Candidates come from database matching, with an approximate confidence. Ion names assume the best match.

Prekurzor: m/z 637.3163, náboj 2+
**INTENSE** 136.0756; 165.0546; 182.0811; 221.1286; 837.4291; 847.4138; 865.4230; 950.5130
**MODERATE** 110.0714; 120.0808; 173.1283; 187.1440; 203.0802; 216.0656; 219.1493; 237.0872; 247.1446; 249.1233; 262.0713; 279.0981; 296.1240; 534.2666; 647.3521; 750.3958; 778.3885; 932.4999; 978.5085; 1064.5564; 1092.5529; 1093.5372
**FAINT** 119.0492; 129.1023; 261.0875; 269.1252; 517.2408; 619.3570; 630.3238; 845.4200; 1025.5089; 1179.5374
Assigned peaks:
  182.0811 y1
  296.1240 y2
  1025.5089 y8
  249.1233 b2
  534.2666 b4
  647.3521 b5
  778.3885 b6
  865.4230 b7
  978.5085 b8
  1092.5529 b9
  279.0981 y2-17
  517.2408 b4-17
  630.3238 b5-17
  847.4138 b7-18
  221.1286 a2
  619.3570 a5
  750.3958 a6
  837.4291 a7
  950.5130 a8
  1064.5564 a9
  120.0808 imm. F
  136.0756 imm. Y
Plausible peptides:
1. TFERLMSINY [very high, 99%]
Molecular formula: C57H88N14O17S
Share of listed intensity explained: 71%
Cleavages seen: 7 of 9
Source protein: 3-ketodihydrosphingosine reductase (KDSR, Q06136)
Taxon: Homo sapiens
Precursor neutral mass: 1272.618 Da
Order not shown by the fragments: T1-F2, E3-R4

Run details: Species: Homo sapiens. Frozen tumor tissue homogenized in CHAPS lysis buffer; MHC I complexes immunoprecipitated with W6/32 antibody beads, acid-eluted, peptides desalted on C18 stage tips; label-free nanoLC-MS/MS (C18, positive mode) on Q Exactive HF or Orbitrap Exploris 480. Sample preparation did not include digestion with a protease.